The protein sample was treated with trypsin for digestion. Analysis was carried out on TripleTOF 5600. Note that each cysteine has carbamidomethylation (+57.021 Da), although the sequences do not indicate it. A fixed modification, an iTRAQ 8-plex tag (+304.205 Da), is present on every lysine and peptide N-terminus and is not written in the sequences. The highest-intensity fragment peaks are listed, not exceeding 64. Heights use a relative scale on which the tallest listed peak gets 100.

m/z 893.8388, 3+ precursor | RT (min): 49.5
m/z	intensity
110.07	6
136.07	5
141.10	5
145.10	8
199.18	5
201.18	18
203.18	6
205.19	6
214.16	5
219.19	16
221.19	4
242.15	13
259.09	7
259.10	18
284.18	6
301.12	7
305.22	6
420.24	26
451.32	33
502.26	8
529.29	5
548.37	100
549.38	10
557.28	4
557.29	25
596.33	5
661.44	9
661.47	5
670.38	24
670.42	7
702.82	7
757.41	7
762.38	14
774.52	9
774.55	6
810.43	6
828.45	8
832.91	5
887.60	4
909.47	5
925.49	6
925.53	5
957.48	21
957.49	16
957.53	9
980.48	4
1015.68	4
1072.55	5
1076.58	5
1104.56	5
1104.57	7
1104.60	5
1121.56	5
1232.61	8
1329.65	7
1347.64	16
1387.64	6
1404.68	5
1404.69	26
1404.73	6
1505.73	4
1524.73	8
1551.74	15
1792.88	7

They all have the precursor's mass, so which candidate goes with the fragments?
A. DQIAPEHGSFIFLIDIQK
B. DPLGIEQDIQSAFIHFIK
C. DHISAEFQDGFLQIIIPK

C, which is DHISAEFQDGFLQIIIPK. In terms of matched b and y ions, the counts are 2 for A, 2 for B and 18 for C.

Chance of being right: 99%
What each peak is: 110.07 (immonium H); 242.15 (internal LQ); 420.24 (b1); 451.32 (y1); 548.37 (y2); 557.29 (b2); 661.47 (y3); 670.38 (b3); 757.41 (b4); 774.55 (y4); 810.43 (b5-H2O); 828.45 (b5); 832.91 (b12++); 957.49 (b6); 1015.68 (y6); 1104.56 (b7); 1232.61 (b8); 1329.65 (b9-H2O); 1347.64 (b9); 1387.64 (b10-NH3); 1404.68 (b10); 1551.74 (b11); 1792.88 (b13)